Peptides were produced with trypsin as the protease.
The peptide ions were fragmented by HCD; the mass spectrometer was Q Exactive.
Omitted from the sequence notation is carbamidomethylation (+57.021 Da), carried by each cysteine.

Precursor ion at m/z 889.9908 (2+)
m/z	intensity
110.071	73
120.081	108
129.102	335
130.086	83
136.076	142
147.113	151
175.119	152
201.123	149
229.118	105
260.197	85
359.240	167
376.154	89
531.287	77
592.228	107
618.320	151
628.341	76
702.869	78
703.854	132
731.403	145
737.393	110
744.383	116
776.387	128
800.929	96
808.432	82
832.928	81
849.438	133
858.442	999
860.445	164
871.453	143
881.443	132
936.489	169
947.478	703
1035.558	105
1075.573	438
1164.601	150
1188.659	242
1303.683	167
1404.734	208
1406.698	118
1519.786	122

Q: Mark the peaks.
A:
* 147.11 = y1 +K
* 260.20 = y2 +L
* 737.39 = b6
* 808.43 = b7 +A
* 936.49 = b8 +Q
* 1035.56 = b9 +V
* 1164.60 = b10 +E
* 1406.70 = b12 +NQ
* 703.85 = b12^2+
* 1519.79 = b13 +L
* 129.10 = y1-18
* 130.09 = y1-17

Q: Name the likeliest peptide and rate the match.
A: [Gln->pyro-Glu]-QRQLEVAQVENQLLK
Certainty: confident
Apparently also in the isolation window: DLM[Oxidation]TDLKSEISGDLAR [z=2] - y1 175.12, b2 229.12, y3 359.24, b3 376.15, y5 531.29, b5 592.23, y6 618.32, y7 731.40, y8 860.45, y9 947.48, y10 1075.57, y11 1188.66, y12 1303.68, y13 1404.73